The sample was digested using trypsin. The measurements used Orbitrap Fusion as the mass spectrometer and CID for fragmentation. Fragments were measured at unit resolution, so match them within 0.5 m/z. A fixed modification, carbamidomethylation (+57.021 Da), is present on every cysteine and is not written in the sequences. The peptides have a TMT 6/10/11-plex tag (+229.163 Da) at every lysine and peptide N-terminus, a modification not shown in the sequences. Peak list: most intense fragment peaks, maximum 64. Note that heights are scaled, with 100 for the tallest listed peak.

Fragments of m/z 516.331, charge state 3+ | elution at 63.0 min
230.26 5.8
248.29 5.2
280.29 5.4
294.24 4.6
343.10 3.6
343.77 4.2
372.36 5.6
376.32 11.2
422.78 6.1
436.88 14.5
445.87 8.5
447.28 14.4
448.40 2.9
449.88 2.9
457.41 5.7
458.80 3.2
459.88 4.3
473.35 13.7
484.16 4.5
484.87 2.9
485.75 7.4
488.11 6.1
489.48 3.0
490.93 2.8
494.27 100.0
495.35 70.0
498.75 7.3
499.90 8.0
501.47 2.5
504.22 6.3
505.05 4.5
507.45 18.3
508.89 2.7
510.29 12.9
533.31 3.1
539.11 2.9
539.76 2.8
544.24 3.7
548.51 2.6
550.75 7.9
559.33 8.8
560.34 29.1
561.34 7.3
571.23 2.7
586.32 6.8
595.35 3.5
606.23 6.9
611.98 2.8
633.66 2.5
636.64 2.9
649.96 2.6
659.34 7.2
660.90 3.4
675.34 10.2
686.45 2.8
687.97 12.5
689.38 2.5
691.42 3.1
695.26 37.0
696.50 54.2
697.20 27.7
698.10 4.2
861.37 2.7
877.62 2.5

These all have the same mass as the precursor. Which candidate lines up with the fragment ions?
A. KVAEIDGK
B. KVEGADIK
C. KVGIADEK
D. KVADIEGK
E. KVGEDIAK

E; KVGEDIAK.

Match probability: 99%
Ions assigned: y1 at 376.32, y2 at 447.28, y3 at 560.34, y4 at 675.34, y6 at 861.37, b2 at 686.45, b4^2 at 436.88, b5^2 at 494.27, a1 at 559.33, p-18^3 at 510.29, y2+i at 448.40, y3+i at 561.34